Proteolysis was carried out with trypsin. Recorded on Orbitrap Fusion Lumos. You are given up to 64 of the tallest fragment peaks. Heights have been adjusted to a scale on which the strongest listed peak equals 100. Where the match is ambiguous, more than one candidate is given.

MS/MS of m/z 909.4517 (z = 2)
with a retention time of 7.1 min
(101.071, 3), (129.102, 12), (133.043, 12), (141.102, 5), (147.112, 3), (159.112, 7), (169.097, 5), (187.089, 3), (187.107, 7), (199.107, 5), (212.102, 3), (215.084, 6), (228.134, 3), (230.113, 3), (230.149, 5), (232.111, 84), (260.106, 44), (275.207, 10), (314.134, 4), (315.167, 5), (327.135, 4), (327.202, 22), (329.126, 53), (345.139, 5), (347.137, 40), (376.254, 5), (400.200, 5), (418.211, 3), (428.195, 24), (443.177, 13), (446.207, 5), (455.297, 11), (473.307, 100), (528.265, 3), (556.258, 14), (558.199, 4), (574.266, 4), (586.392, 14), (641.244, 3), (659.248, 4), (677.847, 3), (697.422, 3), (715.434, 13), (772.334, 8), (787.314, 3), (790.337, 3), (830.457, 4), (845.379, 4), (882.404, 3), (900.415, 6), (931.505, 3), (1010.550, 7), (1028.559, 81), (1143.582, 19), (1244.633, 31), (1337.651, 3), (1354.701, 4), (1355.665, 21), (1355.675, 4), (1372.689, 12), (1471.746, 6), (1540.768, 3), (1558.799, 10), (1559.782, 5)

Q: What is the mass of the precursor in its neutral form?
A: Computed: 1816.889 Da. Method: (m/z − 1.00728) × 2.

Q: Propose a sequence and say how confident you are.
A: C[Carbamidomethyl]VSVQTDPTDEIPTKK
Chance of being right: 0.99
Competing matches: nothing close

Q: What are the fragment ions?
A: imm(Q) 101.071; y1-H2O 129.102; a1 133.043; y1 147.112; internal VS-CO 159.112; internal VS-H2O 169.097; internal VS 187.107; internal PT 199.107; internal QT-H2O 212.102; internal VQ 228.134; internal QT 230.113; internal TK 230.149; a2 232.111; b2 260.106; y2 275.207; internal TDP 314.134; internal SVQ 315.167; internal PTK 327.202; b3-H2O 329.126; internal QTD 345.139; b3 347.137; y3 376.254; a4 418.211; b4-H2O 428.195; internal PTDE 443.177; b4 446.207; y4-H2O 455.297; y4 473.307; b5-H2O 556.258; b5 574.266; y5 586.392; y12-H2O++ 677.847; y6-H2O 697.422; y6 715.434; b7-H2O 772.334; b7 790.337; y7 830.457; y8 931.505; y9-H2O 1010.550; y9 1028.559; y10 1143.582; y11 1244.633; y12-NH3 1355.665; y12 1372.689; y13 1471.746; y14-H2O 1540.768; y14 1558.799